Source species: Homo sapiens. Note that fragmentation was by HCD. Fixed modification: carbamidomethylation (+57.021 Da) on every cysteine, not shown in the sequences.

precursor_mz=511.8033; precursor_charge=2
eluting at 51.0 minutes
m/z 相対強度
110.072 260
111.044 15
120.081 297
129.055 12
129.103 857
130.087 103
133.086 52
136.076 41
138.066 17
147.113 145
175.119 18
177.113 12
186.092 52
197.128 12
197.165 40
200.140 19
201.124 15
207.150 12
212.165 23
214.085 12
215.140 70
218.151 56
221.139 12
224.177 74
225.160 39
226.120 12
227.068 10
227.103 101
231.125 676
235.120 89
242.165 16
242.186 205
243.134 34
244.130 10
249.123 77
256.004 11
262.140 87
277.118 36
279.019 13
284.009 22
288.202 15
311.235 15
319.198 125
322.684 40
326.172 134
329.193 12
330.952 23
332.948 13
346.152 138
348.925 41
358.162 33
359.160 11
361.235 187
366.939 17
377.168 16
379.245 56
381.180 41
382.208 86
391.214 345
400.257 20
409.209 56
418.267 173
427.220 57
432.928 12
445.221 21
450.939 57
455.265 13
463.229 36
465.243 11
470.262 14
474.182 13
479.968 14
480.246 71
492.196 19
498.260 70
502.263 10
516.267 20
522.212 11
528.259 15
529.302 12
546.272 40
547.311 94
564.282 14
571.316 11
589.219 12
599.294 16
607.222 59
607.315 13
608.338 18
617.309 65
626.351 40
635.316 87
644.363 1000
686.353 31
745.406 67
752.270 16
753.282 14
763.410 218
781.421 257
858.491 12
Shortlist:
- LKHPEVTAK (0.99)
PTMs: none | Theoretical neutral mass: 1021.5920 Da
Peak annotations: y1 (147.113), y2 (218.151), y3 (319.198), y4 (418.267), y5 (547.311), y6 (644.363), y6++ (322.684), y7 (781.421), y7++ (391.214), y8++ (455.265), b2 (242.186), b3 (379.245), y1-H2O (129.103), y1-NH3 (130.087), y2-H2O (200.140), y2-NH3 (201.124), y4-H2O (400.257), y5-H2O (529.302), y6-H2O (626.351), y7-H2O (763.410), y7-H2O++ (382.208), b2-H2O (224.177), b2-NH3 (225.160), b3-H2O (361.235), b8-H2O (858.491), int PE (227.103), int HP (235.120), int PEV (326.172), int PEVT (427.220), int HPEV (463.229), int PEVTA (498.260), imm H (110.072)